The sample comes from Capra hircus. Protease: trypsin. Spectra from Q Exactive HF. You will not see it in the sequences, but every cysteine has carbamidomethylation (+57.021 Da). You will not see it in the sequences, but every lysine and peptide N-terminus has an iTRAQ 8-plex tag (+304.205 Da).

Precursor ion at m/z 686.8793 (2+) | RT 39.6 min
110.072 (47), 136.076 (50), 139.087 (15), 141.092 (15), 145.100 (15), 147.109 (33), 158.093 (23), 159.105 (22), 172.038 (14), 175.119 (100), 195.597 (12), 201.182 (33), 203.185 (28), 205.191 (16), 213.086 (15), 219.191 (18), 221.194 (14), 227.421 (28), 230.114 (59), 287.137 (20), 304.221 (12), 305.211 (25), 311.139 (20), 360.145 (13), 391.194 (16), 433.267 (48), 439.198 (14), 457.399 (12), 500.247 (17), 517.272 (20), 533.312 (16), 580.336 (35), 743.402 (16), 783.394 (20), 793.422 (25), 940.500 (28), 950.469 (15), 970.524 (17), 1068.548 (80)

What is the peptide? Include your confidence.
1. QFYINVER (confidence 99%)

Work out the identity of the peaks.
136.076 = imm. Y; 158.093 = y1-NH3+; 175.119 = y1+; 287.137 = y2-NH3+; 305.211 = whole tag; 391.194 = YIN internal; 433.267 = b1+; 500.247 = y4-NH3+; 517.272 = y4+; 580.336 = b2+; 743.402 = b3+; 793.422 = y6+; 940.500 = y7+; 970.524 = b5+

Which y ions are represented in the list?
y1, y4, y6 and y7.

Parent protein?
RNA helicase (A0A8C2NJ50), residues 248 to 255; number of other genes with the same peptide: 8.